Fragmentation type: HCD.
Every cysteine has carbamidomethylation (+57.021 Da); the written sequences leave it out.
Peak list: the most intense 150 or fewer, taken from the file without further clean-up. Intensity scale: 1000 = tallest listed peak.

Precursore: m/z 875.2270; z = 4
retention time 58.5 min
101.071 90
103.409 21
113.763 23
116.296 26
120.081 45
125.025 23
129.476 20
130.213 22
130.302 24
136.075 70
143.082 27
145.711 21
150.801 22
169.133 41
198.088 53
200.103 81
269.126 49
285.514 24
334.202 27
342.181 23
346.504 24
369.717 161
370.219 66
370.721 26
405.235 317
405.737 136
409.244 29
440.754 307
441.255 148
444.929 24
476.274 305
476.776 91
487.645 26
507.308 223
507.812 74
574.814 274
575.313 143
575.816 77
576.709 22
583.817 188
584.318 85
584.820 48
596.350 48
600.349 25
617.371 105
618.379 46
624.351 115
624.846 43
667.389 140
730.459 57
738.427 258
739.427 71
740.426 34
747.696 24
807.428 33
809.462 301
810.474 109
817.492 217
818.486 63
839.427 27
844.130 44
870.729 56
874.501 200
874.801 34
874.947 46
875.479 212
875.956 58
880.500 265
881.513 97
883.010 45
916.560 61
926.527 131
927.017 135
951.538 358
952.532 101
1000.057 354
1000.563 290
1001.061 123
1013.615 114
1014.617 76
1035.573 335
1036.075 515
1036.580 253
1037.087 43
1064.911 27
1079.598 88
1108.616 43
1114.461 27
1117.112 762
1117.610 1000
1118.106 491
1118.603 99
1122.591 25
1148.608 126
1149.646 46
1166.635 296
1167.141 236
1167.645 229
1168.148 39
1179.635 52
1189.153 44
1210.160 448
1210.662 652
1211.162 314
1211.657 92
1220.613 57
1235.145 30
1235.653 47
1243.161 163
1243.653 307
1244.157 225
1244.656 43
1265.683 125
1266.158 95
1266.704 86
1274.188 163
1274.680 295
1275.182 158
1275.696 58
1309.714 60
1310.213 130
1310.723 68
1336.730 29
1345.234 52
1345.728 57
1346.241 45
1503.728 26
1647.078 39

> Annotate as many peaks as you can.
101.071: immonium Q; 120.081: immonium F; 136.075: immonium Y; 143.082: internal-AA; 200.103: internal-AQ; 334.202: b7++; 369.717: b8++; 370.219: b8++ M+1; 370.721: b8++ M+2; 405.235: b9++; 405.737: b9++ M+1; 409.244: y8++; 440.754: b10++; 441.255: b10++ M+1; 476.274: b11++; 476.776: b11++ M+1; 507.308: y10++; 507.812: y10++ M+1; 574.814: b13-H2O++; 575.313: b13-H2O++ M+1; 575.816: b13-H2O++ M+2; 583.817: b13++; 584.318: b13++ M+1; 584.820: b13++ M+2; 596.350: b6; 600.349: y12++; 617.371: y6; 618.379: y6 M+1; 624.351: b14-H2O++; 667.389: b7; 730.459: y7; 738.427: b8; 739.427: b8 M+1; 740.426: b8 M+2; 809.462: b9; 817.492: y8; 870.729: p-H2O++++; 880.500: b10; 883.010: y18++; 916.560: y9; 926.527: y19++; 951.538: b11; 1000.057: y20++; 1000.563: y20++ M+1; 1001.061: y20++ M+2; 1013.615: y10; 1014.617: y10 M+1; 1035.573: y21++; 1036.075: y21++ M+1; 1036.580: y21++ M+2; 1037.087: y21++ M+3; 1079.598: b12; 1117.112: y22++; 1117.610: y22++ M+1; 1118.106: y22++ M+2; 1118.603: y22++ M+3; 1148.608: b13-H2O; 1166.635: b13; 1167.645: b13 M+1; 1210.160: y24++; 1210.662: y24++ M+1; 1211.162: y24++ M+2; 1211.657: y24++ M+3; 1243.161: b26++; 1243.653: b26++ M+1; 1244.157: b26++ M+2; 1244.656: b26++ M+3; 1274.188: y25++; 1274.680: y25++ M+1; 1275.182: y25++ M+2; 1309.714: y26++; 1310.213: y26++ M+1; 1310.723: y26++ M+2; 1345.234: y27++; 1345.728: y27++ M+1; 1346.241: y27++ M+2

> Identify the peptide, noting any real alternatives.
[+42.0106]-AARLAAAAAAAQSVYAFSARPLAGGEPVSLGSLRGK, probability 99%

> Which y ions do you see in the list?
y6, y7, y8, y9, y10, y12, y18, y19, y20, y21, y22, y24, y25, y26 and y27.

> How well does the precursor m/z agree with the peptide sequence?
Computed m/z 875.2298, giving -3.3 ppm error.